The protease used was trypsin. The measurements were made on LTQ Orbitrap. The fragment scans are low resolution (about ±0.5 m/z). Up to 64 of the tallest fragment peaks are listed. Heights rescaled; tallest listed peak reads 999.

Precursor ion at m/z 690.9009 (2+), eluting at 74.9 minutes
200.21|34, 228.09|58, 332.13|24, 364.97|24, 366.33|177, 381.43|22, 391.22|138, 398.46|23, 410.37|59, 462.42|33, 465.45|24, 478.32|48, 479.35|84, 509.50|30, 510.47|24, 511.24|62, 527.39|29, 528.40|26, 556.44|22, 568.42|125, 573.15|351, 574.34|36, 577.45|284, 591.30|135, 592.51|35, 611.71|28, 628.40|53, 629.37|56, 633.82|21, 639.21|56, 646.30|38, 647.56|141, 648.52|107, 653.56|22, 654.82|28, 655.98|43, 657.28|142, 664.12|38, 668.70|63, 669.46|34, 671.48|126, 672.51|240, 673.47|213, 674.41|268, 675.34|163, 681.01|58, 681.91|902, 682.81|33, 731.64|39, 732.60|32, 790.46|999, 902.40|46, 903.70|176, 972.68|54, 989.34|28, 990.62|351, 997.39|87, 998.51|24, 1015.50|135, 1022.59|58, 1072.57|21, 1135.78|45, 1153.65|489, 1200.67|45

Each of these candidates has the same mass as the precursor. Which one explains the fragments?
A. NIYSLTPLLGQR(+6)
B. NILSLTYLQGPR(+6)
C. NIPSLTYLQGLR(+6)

Chosen: A (NIYSLTPLLGQR(+6)). The matched b and y ions number 16 for A, 5 for B and 9 for C.

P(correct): 99%
Fragment matches: {"y3": 366.33, "y4": 479.35, "y7": 790.46, "y8": 903.70, "y9": 990.62, "y10": 1153.65, "y10 2+": 577.45, "b2": 228.09, "b3": 391.22, "b4": 478.32, "b5": 591.30, "b8": 902.40, "b9": 1015.50, "b10": 1072.57, "b11": 1200.67, "y6-H2O": 671.48, "y6-NH3": 672.51, "y9-H2O": 972.68, "y10-H2O 2+": 568.42, "b6-H2O": 674.41, "a2": 200.21, "p-H2O 2+": 681.91}